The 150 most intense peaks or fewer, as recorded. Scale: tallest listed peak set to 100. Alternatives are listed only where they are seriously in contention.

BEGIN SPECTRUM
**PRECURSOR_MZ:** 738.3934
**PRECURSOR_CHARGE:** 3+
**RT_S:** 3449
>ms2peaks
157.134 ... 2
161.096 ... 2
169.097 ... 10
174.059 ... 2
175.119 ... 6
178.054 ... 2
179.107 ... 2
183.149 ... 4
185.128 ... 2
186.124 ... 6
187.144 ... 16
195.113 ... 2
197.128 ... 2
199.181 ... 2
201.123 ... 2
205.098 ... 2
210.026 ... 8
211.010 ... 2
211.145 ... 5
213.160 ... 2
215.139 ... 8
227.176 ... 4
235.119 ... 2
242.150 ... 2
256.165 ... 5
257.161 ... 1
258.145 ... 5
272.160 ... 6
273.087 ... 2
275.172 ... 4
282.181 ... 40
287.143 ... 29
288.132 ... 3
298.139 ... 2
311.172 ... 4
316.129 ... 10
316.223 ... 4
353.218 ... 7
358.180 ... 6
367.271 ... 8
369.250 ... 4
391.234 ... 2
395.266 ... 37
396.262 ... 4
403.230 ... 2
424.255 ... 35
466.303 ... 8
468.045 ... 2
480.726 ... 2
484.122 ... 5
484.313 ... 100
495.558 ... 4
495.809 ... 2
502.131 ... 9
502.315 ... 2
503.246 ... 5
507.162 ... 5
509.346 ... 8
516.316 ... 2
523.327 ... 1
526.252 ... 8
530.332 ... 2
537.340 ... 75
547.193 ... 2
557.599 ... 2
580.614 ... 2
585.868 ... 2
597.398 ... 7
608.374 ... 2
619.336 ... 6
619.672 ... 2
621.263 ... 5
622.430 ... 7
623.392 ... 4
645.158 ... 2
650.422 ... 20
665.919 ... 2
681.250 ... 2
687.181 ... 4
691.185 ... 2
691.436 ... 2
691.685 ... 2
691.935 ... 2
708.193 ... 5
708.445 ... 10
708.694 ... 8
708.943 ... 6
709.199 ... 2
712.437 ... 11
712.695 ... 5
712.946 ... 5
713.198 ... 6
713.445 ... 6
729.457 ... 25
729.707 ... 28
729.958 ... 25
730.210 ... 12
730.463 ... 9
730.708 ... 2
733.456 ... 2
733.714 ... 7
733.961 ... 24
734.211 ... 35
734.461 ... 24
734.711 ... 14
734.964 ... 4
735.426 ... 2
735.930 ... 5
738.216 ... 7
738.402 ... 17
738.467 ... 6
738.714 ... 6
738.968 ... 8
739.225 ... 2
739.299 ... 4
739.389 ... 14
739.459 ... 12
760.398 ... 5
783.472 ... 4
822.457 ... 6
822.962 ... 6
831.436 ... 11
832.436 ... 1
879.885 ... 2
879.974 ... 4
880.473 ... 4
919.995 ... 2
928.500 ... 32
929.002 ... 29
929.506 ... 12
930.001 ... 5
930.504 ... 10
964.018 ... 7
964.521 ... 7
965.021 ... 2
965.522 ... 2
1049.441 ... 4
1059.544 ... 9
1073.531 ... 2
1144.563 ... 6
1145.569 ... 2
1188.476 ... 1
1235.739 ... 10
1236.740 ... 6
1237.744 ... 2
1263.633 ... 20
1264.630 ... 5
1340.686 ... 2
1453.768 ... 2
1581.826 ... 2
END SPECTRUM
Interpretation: [Acetyl]-MIAPDSSPHPLEIAPVLQQK
ID confidence: very likely, 90%
Modifications: acetylation on the N-terminus; Formula: C99H161N25O30S; Share of listed intensity explained: 17%; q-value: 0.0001; Protein match: Sll1054 protein (sll1054, P72646); Neutral mass: 2212.158 Da
Fragment annotation:
  275.172 y2
  403.230 y3
  516.316 y4
  712.437 y6
  783.472 y7
  1235.739 y11
  735.426 y13++
  822.457 y15++
  879.974 y16++
  928.500 y17++
  619.336 y17+++
  964.018 y18++
  174.059 b1
  287.143 b2
  358.180 b3
  257.161 y2-H2O
  258.145 y2-NH3
  919.995 y17-NH3++
  619.672 y17+++ 13C
  822.962 y15++ 13C
  880.473 y16++ 13C
  929.002 y17++ 13C
  929.506 y17++ 13C2
  930.001 y17++ 13C3
  964.521 y18++ 13C
  965.021 y18++ 13C2
  965.522 y18++ 13C3
  1236.740 y11 13C
  1237.744 y11 13C2

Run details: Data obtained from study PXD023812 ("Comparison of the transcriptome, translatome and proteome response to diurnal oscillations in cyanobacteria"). The sample comes from Synechocystis sp. PCC 6803 substr. GT-I. Conditions of this sample: strain: PCC 6803 substrain GT-I; material: cells; medium: BG-11; setting: turbidostat photobioreactor, artificial day-night light regime, 7% CO2. The digesting enzyme was trypsin. Spectra were acquired by HCD fragmentation; the instrument was Q Exactive HF.